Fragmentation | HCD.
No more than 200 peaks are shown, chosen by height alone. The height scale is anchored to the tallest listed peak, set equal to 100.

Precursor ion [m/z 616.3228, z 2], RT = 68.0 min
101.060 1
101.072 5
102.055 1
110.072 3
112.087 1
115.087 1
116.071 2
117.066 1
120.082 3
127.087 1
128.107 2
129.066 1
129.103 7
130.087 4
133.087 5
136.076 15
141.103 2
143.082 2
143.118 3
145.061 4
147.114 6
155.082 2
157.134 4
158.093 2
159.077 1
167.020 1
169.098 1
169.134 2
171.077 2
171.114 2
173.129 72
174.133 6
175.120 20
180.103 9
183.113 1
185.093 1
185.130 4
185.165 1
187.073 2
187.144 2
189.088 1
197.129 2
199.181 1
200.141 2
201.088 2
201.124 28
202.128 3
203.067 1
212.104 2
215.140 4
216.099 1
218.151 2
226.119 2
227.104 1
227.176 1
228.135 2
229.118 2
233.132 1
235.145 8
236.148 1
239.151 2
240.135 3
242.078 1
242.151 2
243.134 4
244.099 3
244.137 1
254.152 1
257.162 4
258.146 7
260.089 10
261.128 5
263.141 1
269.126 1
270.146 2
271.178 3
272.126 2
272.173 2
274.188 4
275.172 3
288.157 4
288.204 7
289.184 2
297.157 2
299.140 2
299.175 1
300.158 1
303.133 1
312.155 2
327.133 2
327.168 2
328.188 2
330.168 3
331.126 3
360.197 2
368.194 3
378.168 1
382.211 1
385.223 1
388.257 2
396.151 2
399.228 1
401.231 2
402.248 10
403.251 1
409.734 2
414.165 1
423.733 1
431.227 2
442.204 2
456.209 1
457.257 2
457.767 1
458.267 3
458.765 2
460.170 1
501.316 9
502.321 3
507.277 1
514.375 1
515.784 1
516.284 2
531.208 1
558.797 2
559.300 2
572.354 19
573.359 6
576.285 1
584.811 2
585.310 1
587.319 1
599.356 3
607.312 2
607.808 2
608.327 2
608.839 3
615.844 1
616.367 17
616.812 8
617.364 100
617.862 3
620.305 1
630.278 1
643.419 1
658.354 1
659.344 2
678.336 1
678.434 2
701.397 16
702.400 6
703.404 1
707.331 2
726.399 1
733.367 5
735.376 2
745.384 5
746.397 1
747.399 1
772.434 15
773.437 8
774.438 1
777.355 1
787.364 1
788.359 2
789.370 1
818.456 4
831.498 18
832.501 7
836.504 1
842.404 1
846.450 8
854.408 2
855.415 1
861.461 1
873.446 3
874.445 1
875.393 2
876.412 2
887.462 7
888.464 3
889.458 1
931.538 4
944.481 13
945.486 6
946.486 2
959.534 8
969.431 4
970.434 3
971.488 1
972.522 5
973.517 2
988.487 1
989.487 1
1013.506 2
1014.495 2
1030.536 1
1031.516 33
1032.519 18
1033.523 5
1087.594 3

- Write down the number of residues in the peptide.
  12 residues.

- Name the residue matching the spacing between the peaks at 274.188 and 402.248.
  The gap comes to 128.060. The residue that fits is glutamine (Q), residue mass 128.059.

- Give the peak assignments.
  - a2+, 173.129
- y10+, 1031.516
- b2+, 201.124
- y1+, 175.120
- y5+, 572.354
- y10+ 13C, 1032.519
- y6+, 701.397
- y7+, 772.434
- y9+, 944.481
- SGD internal, 260.089
- y3+, 402.248
- y4+, 501.316
- y7+ 13C, 773.437
- y8+, 887.462
- LSG internal, 258.146
- a2+ 13C, 174.133
- y5+ 13C, 573.359
- y9+ 13C, 945.486
- y6+ 13C, 702.400
- y10+ 13C2, 1033.523
- imm(Q), 101.072
- SG internal, 145.061
- b3+, 288.157
- y2+, 274.188
- y2-NH3+, 257.162
- SGDA internal, 331.126
- b2+ 13C, 202.128
- y8+ 13C, 888.464
- LSG-H2O internal, 240.135
- AV-CO internal, 143.118
- y4+ 13C, 502.321
- y1-NH3+, 158.093
- b4-H2O+, 327.168
- DA internal, 187.073
- AE internal, 201.088
- p-H2O++, 607.312
- y10-NH3+, 1014.495
- b3-H2O+, 270.146
- y10-H2O+, 1013.506
- AEA internal, 272.126
- AV internal, 171.114
- p-H2O++ 13C, 607.808
- VQ internal, 228.135
- y9+ 13C2, 946.486
- VQ-CO internal, 200.141
- EAV internal, 300.158
- DA-CO internal, 159.077
- imm(E), 102.055
- b2-H2O+, 183.113
- y7+ 13C2, 774.438
- y3+ 13C, 403.251
- y6+ 13C2, 703.404
- imm(R-NH3), 112.087
- y3-NH3+, 385.223
- SG-CO internal, 117.066
- SGD-H2O internal, 242.078
- AVQ internal, 299.175

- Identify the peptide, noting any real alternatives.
  #1 SLSGDAEAVQVR, probability 0.99

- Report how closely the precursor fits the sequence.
  The m/z should be 616.3175 in theory, so the error is +8.6 ppm.

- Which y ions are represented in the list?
  y1, y2, y3, y4, y5, y6, y7, y8, y9 and y10.